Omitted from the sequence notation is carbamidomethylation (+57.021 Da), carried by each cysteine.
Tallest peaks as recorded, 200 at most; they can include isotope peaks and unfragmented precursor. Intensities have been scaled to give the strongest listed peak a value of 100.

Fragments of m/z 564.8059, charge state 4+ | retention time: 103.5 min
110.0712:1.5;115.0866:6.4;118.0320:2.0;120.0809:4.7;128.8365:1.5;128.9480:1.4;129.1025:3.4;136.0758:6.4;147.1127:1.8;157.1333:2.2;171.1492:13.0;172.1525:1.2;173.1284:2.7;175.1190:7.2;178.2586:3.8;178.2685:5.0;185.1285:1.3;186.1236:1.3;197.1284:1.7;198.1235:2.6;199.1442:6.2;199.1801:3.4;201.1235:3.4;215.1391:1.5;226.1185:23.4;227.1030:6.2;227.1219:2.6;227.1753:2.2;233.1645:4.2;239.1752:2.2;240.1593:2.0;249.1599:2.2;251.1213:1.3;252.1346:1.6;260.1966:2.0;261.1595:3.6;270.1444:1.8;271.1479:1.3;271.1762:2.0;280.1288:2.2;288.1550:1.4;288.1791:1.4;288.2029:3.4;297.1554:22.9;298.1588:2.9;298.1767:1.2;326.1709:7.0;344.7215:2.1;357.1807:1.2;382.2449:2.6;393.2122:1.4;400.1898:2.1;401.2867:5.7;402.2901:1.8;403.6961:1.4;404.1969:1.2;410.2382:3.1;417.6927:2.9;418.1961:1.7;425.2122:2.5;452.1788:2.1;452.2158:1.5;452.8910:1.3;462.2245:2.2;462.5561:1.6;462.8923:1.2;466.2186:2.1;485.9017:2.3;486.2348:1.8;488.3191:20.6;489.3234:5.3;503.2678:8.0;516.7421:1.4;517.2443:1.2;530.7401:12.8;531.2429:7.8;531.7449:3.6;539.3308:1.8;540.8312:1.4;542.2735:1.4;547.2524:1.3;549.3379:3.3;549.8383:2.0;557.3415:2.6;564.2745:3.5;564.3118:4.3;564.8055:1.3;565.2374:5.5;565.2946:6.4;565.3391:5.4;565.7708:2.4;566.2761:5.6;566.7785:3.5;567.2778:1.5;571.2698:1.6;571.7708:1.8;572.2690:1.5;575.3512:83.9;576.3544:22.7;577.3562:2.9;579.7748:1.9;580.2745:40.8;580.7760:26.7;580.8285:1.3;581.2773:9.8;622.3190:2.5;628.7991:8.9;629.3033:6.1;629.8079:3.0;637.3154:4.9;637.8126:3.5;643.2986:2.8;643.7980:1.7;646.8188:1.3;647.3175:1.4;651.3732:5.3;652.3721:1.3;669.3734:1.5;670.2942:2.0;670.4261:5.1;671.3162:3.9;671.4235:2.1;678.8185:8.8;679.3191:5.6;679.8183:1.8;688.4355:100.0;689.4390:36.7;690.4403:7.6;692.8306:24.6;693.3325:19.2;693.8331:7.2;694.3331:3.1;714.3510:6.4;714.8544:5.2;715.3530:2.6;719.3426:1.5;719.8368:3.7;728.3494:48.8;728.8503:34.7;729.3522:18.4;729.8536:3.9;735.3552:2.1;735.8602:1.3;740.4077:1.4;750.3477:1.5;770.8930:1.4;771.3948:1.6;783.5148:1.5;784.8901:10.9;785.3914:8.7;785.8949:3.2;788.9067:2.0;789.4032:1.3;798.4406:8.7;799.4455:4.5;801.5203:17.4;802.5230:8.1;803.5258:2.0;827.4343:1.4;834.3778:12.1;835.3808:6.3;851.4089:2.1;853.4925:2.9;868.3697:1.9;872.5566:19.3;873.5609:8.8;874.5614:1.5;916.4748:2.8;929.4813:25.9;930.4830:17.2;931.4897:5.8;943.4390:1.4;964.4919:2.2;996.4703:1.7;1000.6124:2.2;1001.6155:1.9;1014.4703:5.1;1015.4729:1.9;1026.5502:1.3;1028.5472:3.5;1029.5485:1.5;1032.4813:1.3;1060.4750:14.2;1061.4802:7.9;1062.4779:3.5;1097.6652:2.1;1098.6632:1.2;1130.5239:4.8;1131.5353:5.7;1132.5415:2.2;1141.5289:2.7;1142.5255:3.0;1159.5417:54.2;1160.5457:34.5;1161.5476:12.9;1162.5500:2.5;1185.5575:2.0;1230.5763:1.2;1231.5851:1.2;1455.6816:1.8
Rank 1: KFHEEYPEVPQAILSSLLR
Match confidence: 0.99
Modified residues: none; Chemical formula: C104H162N26O30; Calculated monoisotopic mass: 2255.1950 Da; Cleavages seen: 15 of 18; Neutral mass: 2255.194 Da
Explained peaks:
y1: 175.1190
y2: 288.2029
y3: 401.2867
y4: 488.3191
y5: 575.3512
y5²⁺: 288.1791
y6: 688.4355
y6²⁺: 344.7215
y7: 801.5203
y8: 872.5566
y9: 1000.6124
y10: 1097.6652
y10²⁺: 549.3379
b4: 542.2735
b5: 671.3162
b6: 834.3778
b6²⁺: 417.6927
b7²⁺: 466.2186
b8: 1060.4750
b8²⁺: 530.7401
b9: 1159.5417
b9²⁺: 580.2745
b10²⁺: 628.7991
b11²⁺: 692.8306
b11³⁺: 462.2245
b12: 1455.6816
b12²⁺: 728.3494
b12³⁺: 485.9017
b13²⁺: 784.8901
y2-NH3: 271.1762
y5-H2O: 557.3415
y6-H2O: 670.4261
y7-H2O: 783.5148
b9-H2O: 1141.5289
b9-NH3: 1142.5255
b9-H2O²⁺: 571.2698
b12-H2O²⁺: 719.3426
b12-NH3²⁺: 719.8368
a8: 1032.4813
parent⁴⁺: 564.8055
internal-AI-CO: 157.1333
internal-LS-CO: 173.1284
internal-AI: 185.1285
internal-VP: 197.1284
internal-PQ-CO: 198.1235
internal-IL-CO: 199.1801
internal-LS: 201.1235
internal-PQ: 226.1185
internal-PE: 227.1030
internal-IL: 227.1753
internal-LSS-H2O: 270.1444
internal-LSS: 288.1550
internal-PQA: 297.1554
internal-PEV: 326.1709
internal-PQAI: 410.2382
internal-PEVPQA: 622.3190
immonium H: 110.0712
immonium F: 120.0809
immonium Y: 136.0758
internal-PQ+i: 227.1219
internal-PQA+i: 298.1588
y3+i: 402.2901
b6²⁺+i: 418.1961
b11³⁺+i: 462.5561
b11³⁺+2i: 462.8923
b12³⁺+i: 486.2348
y4+i: 489.3234
b8²⁺+i: 531.2429
b8²⁺+2i: 531.7449
y10²⁺+i: 549.8383
b9-H2O²⁺+i: 571.7708
b9-H2O²⁺+2i: 572.2690
y5+i: 576.3544
y5+2i: 577.3562
b9²⁺+i: 580.7760
b9²⁺+2i: 581.2773
b10²⁺+i: 629.3033
b10²⁺+2i: 629.8079
y6-H2O+i: 671.4235
y6+i: 689.4390
y6+2i: 690.4403
b11²⁺+i: 693.3325
b11²⁺+2i: 693.8331
b11²⁺+3i: 694.3331
b12²⁺+i: 728.8503
b12²⁺+2i: 729.3522
b12²⁺+3i: 729.8536
b13²⁺+i: 785.3914
b13²⁺+2i: 785.8949
y7+i: 802.5230
y7+2i: 803.5258
b6+i: 835.3808
y8+i: 873.5609
y8+2i: 874.5614
y9+i: 1001.6155
b8+i: 1061.4802
b8+2i: 1062.4779
y10+i: 1098.6632
b9+i: 1160.5457
b9+2i: 1161.5476
b9+3i: 1162.5500

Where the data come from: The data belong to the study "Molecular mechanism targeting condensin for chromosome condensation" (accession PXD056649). Source organism: Saccharomyces cerevisiae. Conditions of this sample: material: recombinant full-length Sgo1 with condensin holo-complex; treatment: BS3 crosslinking; extract: gel band, GluC then trypsin digest. Proteins were cut into peptides with trypsin. Acquired on Orbitrap Fusion Lumos.